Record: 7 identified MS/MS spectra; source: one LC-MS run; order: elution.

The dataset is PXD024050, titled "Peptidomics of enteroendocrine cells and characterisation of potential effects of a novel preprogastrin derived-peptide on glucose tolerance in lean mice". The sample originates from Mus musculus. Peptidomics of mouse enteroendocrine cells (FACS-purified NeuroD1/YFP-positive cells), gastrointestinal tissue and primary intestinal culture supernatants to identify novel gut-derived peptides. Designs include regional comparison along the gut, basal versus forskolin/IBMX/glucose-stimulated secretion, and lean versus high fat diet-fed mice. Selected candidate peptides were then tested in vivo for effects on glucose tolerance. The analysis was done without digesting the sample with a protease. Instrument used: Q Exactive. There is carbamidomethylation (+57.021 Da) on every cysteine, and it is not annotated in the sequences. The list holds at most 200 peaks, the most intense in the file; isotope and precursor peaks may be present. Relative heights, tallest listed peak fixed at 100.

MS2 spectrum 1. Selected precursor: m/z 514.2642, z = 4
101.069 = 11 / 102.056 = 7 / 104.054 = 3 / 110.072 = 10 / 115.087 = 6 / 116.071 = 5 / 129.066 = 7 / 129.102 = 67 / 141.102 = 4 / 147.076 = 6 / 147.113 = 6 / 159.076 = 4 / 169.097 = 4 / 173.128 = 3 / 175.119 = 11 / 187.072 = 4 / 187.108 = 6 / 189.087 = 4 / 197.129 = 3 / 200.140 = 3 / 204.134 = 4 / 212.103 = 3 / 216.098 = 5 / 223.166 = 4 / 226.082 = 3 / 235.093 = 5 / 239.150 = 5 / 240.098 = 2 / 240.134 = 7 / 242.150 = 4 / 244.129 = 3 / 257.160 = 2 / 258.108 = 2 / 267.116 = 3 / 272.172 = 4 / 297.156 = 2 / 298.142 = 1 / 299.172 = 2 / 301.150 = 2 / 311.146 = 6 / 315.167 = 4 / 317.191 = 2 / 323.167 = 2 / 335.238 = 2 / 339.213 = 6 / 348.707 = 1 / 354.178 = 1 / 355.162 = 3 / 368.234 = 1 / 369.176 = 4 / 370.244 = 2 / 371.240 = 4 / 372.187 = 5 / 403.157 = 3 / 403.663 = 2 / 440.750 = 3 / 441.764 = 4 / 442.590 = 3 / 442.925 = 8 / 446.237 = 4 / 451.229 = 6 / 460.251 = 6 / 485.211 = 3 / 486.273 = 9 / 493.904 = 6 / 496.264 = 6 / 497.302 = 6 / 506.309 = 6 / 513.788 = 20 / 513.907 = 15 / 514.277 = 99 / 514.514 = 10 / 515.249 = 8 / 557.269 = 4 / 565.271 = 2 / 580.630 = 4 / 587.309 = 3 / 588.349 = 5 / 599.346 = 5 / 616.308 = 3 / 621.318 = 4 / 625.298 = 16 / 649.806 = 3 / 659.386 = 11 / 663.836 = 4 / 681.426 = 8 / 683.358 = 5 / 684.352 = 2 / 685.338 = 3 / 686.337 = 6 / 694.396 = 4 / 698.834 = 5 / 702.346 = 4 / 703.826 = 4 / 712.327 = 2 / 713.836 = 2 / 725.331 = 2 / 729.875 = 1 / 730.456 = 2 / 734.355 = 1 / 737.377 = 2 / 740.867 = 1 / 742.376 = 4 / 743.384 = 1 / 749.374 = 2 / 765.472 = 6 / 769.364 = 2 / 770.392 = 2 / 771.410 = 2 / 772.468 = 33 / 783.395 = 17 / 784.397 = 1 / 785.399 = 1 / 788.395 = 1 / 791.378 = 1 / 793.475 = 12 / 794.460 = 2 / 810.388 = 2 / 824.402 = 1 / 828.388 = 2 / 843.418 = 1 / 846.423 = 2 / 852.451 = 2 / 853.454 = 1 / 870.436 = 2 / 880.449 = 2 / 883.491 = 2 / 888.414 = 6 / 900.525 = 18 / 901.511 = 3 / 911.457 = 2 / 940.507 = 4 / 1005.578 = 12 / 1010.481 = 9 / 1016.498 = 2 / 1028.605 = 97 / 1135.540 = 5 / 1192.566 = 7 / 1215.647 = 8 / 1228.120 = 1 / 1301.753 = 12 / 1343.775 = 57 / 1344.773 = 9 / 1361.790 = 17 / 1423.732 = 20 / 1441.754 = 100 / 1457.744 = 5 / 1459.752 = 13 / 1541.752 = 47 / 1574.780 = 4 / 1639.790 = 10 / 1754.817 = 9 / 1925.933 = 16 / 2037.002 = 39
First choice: KGEGPQNQAKKGEGAQNQGK, highly likely, 90%
Theoretical neutral mass: 2053.0301 Da; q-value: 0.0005; Species: Mus musculus; Order taken from the database: G2-E3, P5-Q6, N7-Q8, A9-K10, G12-E13, N17-Q18
Matched peaks:
- imm E, 102.056
- y1-18, 129.102
- y1, 147.113
- b2-17, 169.097
- y2-17, 187.108
- y2, 204.134
- b3-18, 297.156
- b3-17, 298.142
- b3, 315.167
- y6(2+), 323.167
- b4-18, 354.178
- b4-17, 355.162
- b4, 372.187
- y4, 446.237
- b5-18, 451.229
- y5-17, 557.269
- y17(3+), 580.630
- y13-17(2+), 663.836
- y7-17, 685.338
- y7, 702.346
- b15(2+), 740.867
- y17(2+), 870.436
- y9, 888.414
- y10, 1016.498
- y12, 1215.647
- y14, 1457.744
- y19, 1925.933

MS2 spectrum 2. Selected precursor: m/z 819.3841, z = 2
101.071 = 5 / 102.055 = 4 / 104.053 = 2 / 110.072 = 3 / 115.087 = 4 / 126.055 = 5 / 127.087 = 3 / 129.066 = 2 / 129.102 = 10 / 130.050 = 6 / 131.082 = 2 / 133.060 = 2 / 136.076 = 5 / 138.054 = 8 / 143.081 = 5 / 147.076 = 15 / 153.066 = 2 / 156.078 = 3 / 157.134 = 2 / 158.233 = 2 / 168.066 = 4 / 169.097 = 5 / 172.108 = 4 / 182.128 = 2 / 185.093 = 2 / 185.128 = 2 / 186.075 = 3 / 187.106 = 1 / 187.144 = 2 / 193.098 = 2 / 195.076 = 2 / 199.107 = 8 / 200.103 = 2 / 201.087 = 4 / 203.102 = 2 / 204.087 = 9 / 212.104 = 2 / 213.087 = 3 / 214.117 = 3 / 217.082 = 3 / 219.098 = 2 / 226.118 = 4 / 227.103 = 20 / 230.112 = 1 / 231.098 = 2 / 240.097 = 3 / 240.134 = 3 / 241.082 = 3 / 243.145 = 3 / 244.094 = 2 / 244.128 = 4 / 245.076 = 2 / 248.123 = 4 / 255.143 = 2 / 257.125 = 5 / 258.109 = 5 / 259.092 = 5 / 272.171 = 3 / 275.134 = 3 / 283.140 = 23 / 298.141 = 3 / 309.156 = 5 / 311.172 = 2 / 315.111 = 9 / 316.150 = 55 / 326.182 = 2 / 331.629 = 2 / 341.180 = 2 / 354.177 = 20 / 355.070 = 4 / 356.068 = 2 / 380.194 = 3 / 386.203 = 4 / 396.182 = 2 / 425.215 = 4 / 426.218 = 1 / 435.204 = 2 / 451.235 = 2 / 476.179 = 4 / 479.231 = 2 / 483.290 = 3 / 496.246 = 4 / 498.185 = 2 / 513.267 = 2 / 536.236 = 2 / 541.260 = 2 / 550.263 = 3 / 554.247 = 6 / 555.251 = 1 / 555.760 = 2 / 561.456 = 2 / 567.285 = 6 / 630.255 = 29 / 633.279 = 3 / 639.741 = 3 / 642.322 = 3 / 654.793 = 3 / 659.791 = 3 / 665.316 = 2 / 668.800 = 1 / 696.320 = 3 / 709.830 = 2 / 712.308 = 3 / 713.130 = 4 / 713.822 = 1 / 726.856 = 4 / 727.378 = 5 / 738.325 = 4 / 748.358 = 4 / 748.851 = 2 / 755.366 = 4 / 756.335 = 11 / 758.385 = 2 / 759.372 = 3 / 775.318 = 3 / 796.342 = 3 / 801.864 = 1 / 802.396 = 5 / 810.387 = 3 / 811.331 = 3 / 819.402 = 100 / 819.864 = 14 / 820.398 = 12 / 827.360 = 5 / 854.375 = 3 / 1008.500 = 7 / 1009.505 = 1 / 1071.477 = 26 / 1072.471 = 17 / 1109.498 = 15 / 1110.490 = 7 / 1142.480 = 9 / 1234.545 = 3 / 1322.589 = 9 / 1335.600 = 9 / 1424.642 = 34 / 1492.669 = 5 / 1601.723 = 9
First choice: AAAPGQAPDKTPGCPEA, highly likely, 90%
Theoretical neutral mass: 1636.7515 Da; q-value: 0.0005; Species: Mus musculus; Order taken from the database: G5-Q6, P8-T11, P12-G13, E16-A17
Matched peaks:
- imm Q, 101.071
- imm E, 102.055
- a2, 115.087
- b2, 143.081
- y2-18, 201.087
- b3, 214.117
- y2, 219.098
- int. APG, 226.118
- int. AAP, 240.134
- int. GQA, 257.125
- int. PGQ, 283.140
- y3-18, 298.141
- b4, 311.172
- int. PGC, 315.111
- y3, 316.150
- int. PDK, 341.180
- int. APGQ, 354.177
- y4, 476.179
- b6-17, 479.231
- b6, 496.246
- y10(2+), 536.236
- b7-17, 550.263
- b7, 567.285
- y6, 630.255
- p-18(2+), 810.387
- b11, 1008.500
- b11 iso1, 1009.505
- y10, 1071.477
- b14, 1322.589
- y14, 1424.642

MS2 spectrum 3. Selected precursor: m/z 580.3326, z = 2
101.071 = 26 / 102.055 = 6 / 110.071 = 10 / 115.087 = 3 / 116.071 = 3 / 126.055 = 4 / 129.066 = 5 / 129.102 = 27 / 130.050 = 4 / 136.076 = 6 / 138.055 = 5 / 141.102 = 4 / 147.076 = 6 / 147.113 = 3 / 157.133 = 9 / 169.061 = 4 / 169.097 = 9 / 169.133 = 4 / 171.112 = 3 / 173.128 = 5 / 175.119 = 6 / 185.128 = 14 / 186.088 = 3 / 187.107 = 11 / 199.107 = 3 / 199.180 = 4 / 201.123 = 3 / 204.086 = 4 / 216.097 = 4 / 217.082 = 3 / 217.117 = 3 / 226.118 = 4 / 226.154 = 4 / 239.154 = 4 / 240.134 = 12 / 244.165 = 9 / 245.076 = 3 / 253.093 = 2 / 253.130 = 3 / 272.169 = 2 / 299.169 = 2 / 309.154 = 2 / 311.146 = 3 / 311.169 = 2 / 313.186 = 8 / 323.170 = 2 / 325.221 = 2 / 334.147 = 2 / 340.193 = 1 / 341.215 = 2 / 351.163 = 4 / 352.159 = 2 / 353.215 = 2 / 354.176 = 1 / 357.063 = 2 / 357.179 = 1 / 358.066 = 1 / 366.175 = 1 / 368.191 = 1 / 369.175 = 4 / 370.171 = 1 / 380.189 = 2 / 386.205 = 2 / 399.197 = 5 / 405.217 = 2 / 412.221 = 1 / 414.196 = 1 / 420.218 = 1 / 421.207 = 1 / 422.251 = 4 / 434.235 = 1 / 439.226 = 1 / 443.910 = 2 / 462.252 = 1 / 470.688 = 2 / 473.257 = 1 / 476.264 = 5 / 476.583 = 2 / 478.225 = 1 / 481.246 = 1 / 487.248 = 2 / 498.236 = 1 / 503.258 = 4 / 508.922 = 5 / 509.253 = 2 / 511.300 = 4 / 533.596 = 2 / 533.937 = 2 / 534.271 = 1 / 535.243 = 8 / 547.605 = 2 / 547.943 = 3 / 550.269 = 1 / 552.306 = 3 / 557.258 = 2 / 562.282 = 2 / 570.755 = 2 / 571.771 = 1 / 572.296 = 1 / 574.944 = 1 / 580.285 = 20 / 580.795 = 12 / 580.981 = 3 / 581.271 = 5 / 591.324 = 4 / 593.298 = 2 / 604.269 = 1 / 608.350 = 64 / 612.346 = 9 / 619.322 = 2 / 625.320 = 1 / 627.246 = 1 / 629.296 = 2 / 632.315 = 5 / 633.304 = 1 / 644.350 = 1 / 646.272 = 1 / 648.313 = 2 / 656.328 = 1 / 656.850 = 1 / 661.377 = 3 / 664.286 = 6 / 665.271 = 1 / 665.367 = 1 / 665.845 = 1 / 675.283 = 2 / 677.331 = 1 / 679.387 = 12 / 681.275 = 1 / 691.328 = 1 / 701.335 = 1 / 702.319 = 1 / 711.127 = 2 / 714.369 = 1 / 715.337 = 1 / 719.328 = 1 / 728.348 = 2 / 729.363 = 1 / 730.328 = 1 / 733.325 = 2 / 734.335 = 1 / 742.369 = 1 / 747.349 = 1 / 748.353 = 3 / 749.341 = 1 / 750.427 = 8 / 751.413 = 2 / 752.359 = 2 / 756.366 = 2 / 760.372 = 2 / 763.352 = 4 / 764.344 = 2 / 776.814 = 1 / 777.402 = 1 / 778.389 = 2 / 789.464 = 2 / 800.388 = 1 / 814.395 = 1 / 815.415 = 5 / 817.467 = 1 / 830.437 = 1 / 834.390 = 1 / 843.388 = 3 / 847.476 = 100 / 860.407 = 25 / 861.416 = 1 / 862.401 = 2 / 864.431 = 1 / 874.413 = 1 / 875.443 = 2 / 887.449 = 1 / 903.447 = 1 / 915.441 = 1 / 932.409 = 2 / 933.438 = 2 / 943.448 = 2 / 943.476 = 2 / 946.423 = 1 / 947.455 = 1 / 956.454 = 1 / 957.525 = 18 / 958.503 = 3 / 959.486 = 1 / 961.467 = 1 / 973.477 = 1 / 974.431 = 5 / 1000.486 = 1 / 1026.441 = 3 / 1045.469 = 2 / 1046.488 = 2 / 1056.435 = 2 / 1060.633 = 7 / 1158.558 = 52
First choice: IAQPAAPPARPA, almost certain, 99%
Theoretical neutral mass: 1158.6509 Da; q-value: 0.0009; Species: Mus musculus; Order taken from the database: I1-A2, P8-R10, P11-A12
Matched peaks:
- imm Q, 101.071
- a2, 157.133
- y2-18, 169.097
- b2, 185.128
- y2, 187.107
- int. PAA, 240.134
- b3, 313.186
- int. AQPA, 368.191
- int. PPAR, 422.251
- y5, 511.300
- y6-17, 591.324
- y6, 608.350
- y7, 679.387
- y8, 750.427
- y9, 847.476
- y10-17, 958.503

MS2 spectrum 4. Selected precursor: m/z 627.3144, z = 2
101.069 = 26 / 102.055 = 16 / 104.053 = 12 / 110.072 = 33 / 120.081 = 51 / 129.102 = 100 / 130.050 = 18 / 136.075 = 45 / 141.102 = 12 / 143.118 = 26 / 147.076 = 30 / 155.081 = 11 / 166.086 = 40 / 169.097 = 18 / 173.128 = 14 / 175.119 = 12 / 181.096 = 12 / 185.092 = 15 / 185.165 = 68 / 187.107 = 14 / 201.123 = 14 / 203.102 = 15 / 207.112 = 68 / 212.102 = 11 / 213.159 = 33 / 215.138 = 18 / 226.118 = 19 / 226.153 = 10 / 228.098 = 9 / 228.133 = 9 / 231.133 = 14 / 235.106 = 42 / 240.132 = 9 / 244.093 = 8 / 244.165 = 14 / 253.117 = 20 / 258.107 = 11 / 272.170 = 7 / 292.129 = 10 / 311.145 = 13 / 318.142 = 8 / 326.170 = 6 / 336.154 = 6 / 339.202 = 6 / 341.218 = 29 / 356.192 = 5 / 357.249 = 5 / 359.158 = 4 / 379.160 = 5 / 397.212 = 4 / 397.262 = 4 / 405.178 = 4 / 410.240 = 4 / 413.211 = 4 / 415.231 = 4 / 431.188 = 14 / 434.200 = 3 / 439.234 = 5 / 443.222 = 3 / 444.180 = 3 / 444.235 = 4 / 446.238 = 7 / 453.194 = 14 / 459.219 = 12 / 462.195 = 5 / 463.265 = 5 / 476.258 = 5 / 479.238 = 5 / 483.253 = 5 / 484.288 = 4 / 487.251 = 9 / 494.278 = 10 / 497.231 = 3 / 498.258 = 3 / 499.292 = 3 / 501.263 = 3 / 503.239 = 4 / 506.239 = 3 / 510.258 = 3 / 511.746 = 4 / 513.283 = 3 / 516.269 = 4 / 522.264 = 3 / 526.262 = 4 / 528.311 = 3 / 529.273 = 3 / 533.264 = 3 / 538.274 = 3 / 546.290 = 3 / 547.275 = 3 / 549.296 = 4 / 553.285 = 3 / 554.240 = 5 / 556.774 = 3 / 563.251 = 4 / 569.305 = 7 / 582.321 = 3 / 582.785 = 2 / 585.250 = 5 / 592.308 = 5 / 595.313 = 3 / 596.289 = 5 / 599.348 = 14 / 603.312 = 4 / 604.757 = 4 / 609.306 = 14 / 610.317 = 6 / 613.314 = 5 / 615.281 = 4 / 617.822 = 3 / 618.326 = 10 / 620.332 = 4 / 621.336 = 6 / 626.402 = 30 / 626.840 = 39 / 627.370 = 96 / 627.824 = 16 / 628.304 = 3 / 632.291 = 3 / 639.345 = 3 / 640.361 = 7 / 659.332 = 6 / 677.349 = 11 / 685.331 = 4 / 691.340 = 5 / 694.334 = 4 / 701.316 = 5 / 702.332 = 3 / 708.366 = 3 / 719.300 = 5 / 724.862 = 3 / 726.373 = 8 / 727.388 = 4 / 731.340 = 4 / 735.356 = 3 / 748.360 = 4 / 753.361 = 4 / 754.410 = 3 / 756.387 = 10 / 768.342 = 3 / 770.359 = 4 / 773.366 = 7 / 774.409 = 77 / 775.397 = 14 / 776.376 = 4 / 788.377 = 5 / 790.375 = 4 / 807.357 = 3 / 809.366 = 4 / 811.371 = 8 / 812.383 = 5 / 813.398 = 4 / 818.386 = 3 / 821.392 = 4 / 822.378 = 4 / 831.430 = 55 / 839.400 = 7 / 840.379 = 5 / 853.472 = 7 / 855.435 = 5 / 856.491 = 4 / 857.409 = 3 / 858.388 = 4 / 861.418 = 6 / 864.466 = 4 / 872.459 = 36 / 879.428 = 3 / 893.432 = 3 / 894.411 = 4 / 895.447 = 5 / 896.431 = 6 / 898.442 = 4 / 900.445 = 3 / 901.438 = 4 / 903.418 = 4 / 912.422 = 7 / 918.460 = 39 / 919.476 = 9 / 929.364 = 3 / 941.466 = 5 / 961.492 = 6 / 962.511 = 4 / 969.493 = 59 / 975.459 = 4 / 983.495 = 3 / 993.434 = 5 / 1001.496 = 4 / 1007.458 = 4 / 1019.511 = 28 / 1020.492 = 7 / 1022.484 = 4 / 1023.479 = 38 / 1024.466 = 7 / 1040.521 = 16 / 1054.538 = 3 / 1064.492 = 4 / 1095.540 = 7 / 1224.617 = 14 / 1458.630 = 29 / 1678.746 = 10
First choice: SFTSGPGARISSS, highly likely, 90%
Theoretical neutral mass: 1252.6048 Da; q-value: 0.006; Species: Mus musculus; Order taken from the database: S1-F2, I10-S13
Matched peaks:
- imm F, 120.081
- a2, 207.112
- int. GPG, 212.102
- int. PGA, 226.118
- b2, 235.106
- b3-18, 318.142
- b3, 336.154
- b4-18, 405.178
- b5-18, 462.195
- b10-17(2+), 479.238
- y11(2+), 510.258
- b11-18(2+), 522.264
- y5, 549.296
- y6-17, 603.312
- y6, 620.332
- y7, 677.349
- y8, 774.409
- y9, 831.430
- b9, 861.418
- y10-18, 900.445
- y10-17, 901.438
- y10, 918.460
- y11-18, 1001.496
- y11, 1019.511

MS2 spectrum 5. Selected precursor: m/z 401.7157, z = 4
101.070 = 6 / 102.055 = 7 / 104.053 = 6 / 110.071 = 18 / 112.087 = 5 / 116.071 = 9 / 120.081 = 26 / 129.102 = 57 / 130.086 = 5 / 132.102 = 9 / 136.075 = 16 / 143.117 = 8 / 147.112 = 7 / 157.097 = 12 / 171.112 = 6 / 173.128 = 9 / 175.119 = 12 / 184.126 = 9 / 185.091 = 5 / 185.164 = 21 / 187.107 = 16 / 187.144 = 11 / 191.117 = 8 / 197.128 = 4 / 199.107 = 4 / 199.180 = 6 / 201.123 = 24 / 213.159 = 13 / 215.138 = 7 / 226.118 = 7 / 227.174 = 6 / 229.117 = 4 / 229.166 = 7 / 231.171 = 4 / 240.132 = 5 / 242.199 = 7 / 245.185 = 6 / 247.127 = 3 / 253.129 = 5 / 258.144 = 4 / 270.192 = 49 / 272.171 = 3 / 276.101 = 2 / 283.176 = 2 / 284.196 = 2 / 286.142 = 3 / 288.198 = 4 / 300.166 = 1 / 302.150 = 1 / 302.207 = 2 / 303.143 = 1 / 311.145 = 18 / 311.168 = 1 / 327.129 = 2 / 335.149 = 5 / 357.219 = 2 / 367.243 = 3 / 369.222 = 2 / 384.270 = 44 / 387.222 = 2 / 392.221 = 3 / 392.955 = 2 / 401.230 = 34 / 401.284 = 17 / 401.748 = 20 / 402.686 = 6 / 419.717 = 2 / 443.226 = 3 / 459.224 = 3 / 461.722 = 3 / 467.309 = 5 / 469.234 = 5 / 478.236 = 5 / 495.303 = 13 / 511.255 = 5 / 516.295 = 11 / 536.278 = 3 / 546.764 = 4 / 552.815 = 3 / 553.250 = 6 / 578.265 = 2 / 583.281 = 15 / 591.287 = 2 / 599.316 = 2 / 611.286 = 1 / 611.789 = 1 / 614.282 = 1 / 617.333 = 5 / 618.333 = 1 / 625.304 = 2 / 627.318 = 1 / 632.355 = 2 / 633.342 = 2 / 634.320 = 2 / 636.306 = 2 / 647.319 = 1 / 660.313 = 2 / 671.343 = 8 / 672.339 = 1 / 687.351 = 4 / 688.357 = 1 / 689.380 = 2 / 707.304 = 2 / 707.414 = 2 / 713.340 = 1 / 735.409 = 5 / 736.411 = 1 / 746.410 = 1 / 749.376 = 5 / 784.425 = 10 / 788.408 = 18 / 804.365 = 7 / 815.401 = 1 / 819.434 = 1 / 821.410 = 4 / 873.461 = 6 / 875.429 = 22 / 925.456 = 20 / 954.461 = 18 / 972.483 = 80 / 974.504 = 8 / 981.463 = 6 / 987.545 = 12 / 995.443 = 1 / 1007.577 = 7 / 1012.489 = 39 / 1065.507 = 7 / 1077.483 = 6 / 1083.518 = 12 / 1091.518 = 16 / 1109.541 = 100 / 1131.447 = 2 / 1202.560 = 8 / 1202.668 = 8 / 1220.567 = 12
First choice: RLPQPSSGRESPRH, highly likely, 90%
Theoretical neutral mass: 1602.8339 Da; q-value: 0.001; Species: Mus musculus; Order taken from the database: R1-L2, G8-R9, E10-H14
Matched peaks:
- imm Q, 101.070
- imm E, 102.055
- imm H, 110.071
- imm R-17, 112.087
- b3-18(2+), 175.119
- b3(2+), 184.126
- a2, 242.199
- b2, 270.192
- b3, 367.243
- y7(2+), 419.717
- a4, 467.309
- b4, 495.303
- y10-17(2+), 546.764
- y5, 625.304
- y8, 925.456
- y9, 1012.489
- y10, 1109.541
- y11-17, 1220.567

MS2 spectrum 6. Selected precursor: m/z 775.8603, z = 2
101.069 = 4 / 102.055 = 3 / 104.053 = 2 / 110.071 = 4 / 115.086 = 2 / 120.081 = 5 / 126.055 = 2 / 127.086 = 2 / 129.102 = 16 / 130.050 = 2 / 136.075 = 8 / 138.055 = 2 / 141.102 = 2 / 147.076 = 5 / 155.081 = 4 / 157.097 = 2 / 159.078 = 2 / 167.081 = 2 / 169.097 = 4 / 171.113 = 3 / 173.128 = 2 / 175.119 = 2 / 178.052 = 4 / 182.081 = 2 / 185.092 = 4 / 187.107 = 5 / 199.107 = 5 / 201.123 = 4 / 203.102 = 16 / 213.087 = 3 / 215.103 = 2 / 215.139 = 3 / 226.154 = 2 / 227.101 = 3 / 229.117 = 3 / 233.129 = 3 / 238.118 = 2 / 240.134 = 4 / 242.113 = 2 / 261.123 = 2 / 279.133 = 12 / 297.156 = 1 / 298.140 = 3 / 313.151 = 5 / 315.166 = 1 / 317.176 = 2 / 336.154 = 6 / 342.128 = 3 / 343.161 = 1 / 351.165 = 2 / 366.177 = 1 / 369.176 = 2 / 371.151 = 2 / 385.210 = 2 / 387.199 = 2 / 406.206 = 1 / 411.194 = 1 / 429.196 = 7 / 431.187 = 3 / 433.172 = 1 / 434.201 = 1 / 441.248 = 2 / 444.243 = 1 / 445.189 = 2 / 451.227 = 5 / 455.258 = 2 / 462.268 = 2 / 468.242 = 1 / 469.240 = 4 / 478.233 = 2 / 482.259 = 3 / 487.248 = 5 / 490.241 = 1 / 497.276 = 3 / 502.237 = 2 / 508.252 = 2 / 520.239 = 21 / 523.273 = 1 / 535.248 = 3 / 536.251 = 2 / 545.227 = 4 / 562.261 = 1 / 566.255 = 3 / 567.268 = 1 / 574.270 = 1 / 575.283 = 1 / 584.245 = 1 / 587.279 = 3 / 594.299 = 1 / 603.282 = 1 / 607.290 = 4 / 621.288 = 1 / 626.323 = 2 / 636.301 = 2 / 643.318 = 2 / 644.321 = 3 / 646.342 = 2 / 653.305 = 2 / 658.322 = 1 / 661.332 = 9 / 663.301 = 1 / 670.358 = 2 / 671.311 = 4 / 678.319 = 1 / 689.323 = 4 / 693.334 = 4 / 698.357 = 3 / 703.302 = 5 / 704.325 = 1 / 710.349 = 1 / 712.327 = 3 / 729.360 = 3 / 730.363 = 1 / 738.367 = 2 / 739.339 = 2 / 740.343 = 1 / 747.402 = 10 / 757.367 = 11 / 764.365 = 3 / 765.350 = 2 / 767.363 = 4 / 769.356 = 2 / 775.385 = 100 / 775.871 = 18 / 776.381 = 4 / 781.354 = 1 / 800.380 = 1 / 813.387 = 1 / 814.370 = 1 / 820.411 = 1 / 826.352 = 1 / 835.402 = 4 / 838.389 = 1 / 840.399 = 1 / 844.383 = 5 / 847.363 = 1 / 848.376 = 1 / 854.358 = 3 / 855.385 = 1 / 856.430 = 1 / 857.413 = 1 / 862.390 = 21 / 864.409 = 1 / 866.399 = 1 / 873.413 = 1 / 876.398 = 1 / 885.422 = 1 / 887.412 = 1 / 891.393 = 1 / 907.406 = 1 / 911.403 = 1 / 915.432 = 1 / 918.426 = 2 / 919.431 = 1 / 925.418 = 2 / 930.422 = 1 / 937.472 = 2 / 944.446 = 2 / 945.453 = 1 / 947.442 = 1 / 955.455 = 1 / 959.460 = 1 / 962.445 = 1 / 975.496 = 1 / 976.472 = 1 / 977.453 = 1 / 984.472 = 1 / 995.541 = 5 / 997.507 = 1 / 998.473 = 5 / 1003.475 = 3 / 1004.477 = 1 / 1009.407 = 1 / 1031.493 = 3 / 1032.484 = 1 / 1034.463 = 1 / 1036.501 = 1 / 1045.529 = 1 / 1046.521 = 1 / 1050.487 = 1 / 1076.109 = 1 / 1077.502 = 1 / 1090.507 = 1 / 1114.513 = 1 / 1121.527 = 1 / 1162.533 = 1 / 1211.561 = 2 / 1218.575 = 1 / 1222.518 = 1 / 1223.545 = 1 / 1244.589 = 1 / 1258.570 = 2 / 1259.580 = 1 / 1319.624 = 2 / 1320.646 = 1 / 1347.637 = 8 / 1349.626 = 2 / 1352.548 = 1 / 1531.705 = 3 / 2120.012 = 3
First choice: GYPSAGGVPSGTPSGPY, highly likely, 90%
Theoretical neutral mass: 1549.7049 Da; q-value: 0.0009; Species: Mus musculus; Order taken from the database: G1-V8, P9-S10, P13-S14
Matched peaks:
- imm Y, 136.075
- y1, 182.081
- int. PSG, 242.113
- y2-18, 261.123
- y2, 279.133
- int. PSAG, 313.151
- y3, 336.154
- int. PSGT, 343.161
- int. PSAGGV, 469.240
- y5, 520.239
- y6-18, 603.282
- y6, 621.288
- a8, 661.332
- b8-18, 671.311
- b8, 689.323
- y9-18, 844.383
- y9, 862.390
- b10, 873.413
- b11, 930.422

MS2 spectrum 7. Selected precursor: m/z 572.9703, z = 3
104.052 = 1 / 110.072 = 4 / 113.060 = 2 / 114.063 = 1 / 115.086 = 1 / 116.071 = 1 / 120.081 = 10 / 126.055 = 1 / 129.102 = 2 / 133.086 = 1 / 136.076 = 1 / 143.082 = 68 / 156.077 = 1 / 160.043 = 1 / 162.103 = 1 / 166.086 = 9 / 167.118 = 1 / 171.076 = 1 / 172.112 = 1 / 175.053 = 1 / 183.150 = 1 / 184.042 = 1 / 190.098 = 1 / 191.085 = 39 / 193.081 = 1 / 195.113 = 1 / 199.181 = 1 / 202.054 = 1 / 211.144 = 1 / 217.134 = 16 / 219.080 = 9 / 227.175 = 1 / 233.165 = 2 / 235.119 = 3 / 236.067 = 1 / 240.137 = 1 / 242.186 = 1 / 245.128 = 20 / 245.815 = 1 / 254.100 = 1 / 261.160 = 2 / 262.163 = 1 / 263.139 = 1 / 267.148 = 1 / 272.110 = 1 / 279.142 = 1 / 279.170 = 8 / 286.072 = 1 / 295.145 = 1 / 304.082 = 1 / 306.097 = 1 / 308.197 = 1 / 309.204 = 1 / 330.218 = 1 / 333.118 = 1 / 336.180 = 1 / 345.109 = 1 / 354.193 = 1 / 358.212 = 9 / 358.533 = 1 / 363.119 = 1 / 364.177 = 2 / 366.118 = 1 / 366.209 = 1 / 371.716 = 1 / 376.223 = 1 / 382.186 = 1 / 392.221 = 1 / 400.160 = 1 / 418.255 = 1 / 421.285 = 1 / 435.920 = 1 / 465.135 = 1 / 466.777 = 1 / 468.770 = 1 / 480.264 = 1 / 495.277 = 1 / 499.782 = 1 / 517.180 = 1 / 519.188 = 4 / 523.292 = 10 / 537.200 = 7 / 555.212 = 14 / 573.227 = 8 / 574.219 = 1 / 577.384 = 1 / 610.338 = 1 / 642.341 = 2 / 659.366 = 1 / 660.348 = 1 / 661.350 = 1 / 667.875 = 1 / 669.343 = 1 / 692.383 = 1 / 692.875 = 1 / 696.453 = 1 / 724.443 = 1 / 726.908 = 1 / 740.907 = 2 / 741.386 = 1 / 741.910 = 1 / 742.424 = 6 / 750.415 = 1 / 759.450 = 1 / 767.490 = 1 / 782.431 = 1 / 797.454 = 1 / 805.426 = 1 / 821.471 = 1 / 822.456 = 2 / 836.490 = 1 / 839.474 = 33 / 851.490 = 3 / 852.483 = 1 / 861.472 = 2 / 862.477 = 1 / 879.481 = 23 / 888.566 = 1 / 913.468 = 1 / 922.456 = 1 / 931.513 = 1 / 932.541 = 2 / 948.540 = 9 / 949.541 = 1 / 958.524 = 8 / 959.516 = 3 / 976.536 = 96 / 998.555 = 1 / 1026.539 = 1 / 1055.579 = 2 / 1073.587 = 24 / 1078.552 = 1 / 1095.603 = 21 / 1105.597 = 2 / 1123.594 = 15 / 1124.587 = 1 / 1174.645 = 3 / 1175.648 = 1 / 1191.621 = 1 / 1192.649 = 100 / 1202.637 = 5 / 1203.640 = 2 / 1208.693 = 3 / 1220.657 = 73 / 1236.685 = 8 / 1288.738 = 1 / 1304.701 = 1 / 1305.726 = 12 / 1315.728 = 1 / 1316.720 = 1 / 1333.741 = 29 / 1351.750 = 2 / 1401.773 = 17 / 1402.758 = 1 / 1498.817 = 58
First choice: SMPPILRFDHPFLF, highly likely, 90%
Theoretical neutral mass: 1715.8858 Da; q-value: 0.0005; Order taken from the database: S1-M2, P4-I5, R7-D9, P11-F12
Matched peaks:
- imm M, 104.052
- imm H, 110.072
- imm F, 120.081
- y1, 166.086
- a2, 191.085
- b2, 219.080
- y2-18, 261.160
- y2-18 iso1, 262.163
- y2, 279.170
- int. PPI, 308.197
- int. PFL, 358.212
- int. HPF, 382.186
- int. FDH, 400.160
- y4, 523.292
- int. PPILR, 577.384
- y5, 660.348
- y5 iso1, 661.350
- y11-18(2+), 692.383
- y11-17(2+), 692.875
- y12-18(2+), 740.907
- int. PILRFD, 742.424
- y8, 1078.552
- y9, 1191.621
- y11, 1401.773
- y12, 1498.817